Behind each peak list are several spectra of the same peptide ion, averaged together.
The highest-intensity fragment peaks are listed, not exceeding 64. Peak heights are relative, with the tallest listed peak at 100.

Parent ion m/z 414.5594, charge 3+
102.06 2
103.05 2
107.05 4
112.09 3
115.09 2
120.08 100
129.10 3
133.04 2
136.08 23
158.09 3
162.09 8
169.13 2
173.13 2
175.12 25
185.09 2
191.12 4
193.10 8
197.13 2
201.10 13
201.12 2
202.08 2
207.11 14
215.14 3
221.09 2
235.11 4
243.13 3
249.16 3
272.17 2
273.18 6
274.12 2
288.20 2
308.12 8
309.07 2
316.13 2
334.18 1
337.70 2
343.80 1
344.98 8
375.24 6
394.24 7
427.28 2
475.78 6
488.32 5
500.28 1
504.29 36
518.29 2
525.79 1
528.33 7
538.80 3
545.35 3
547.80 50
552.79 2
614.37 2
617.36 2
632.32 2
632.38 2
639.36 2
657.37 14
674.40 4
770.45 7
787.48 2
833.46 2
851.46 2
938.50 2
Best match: FSGYIETLRR
Estimated confidence: 99%
Close rivals: none in contention
Formula: C56H88N16O16
Protein: Keratin, type II cuticular Hb5 (KRT85, P78386)
Location: 172-181
Protein's organism: Homo sapiens
Interpreted peaks: {"y_1": 175.12, "y_4": 545.35, "y_4^2": 273.18, "y_5": 674.40, "y_5^2": 337.70, "y_6": 787.48, "y_6^2": 394.24, "y_7^2": 475.78, "y_8^2": 504.29, "y_9^2": 547.80, "b_2": 235.11, "y_1-NH3": 158.09, "y_3-NH3": 427.28, "y_4-NH3": 528.33, "y_5-NH3": 657.37, "y_6-NH3": 770.45, "y_9-H2O^2": 538.80, "b_3-H2O": 274.12, "a_2": 207.11, "GY-CO internal": 193.10, "TL-H2O internal": 197.13, "TL internal": 215.14, "GY internal": 221.09, "IE internal": 243.13, "SGY internal": 308.12, "GYI internal": 334.18, "ETLR internal": 500.28, "Imm-E": 102.06, "Imm-R-NH3": 112.09, "Imm-F": 120.08, "Imm-Y": 136.08}

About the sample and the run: Sample: Homo sapiens. Fragmentation technique: HCD.